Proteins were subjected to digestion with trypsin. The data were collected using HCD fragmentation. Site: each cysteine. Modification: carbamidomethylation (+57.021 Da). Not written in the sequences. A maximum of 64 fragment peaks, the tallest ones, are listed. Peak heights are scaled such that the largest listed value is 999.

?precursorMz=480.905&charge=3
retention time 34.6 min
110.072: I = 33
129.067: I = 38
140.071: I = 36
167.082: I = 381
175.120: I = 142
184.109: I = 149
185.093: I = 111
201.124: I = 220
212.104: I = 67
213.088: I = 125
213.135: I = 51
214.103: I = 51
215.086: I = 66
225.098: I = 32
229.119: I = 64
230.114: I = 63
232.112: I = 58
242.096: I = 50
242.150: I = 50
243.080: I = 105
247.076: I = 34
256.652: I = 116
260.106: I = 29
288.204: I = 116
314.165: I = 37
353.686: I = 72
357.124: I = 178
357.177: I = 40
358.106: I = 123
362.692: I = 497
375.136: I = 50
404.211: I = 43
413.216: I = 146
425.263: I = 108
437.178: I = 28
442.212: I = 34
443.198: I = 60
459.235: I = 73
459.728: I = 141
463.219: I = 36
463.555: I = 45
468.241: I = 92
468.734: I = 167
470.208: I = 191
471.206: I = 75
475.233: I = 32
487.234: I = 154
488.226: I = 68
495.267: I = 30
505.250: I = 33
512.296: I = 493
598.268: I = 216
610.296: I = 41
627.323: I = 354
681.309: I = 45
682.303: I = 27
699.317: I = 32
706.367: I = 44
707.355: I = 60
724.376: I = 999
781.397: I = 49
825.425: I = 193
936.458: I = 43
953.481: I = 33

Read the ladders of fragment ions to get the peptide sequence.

The precursor has m/z 480.905 and charge 3+, which gives a neutral mass of 1439.693 Da.

Series: y; read from: C-terminus; start: water plus a proton (19.018):
y1 175.120: +156.102 = R
y2 288.204: +113.084 = L/I
y3 425.263: +137.059 = H
y4 512.296: +87.033 = S
y5 627.323: +115.027 = D
y6 724.376: +97.053 = P
y7 825.425: +101.049 = T
y8 953.481: +128.056 = Q
Last y -> MH+ (whole peptide): 487.22 = an unresolved gap

b series, read from the N-terminus, starting from a proton (1.007):
b2 260.106: +259.099 = a mass that would fit C(+57.02) + V, or M + Q
b3 375.136: +115.030 = D

From b 375.136, y 953.481 and the neutral mass: 113.09 = L/I

Putting the steps together: [259.099]DLQTPDSHLR. This is not a full sequence. Any L could be I.

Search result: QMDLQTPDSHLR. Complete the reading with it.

QM accounts for the 259.099 gap (calc. 259.099).
Calculated mass 1439.683 Da; observed 1439.693 Da.

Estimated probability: 0.99
Explained peaks:
110.07	immonium H
175.12	y_1
185.09	int(PD-28)
201.12	int(DL-28)
212.10	int(QT-18)
213.09	int(PD)
213.14	y_3^2
225.10	int(SH)
229.12	int(DL)
230.11	int(QT)
232.11	a_2
242.10	b_2-18
242.15	int(LQ)
243.08	b_2-17
247.08	int(MD)
256.65	y_4^2
260.11	b_2
288.20	y_2
314.17	y_5^2
353.69	y_6-18^2
357.12	b_3-18
357.18	int(DLQ)
358.11	b_3-17
362.69	y_6^2
375.14	b_3
404.21	y_7-18^2
413.22	y_7^2
425.26	y_3
437.18	int(PDSH)
468.24	y_8-18^2
468.73	y_8-17^2
470.21	b_4-18
475.23	p-17^3
495.27	y_4-17
512.30	y_4
598.27	b_5-18
610.30	y_5-17
627.32	y_5
699.32	b_6-18
706.37	y_6-18
707.36	y_6-17
724.38	y_6
825.43	y_7
936.46	y_8-17
953.48	y_8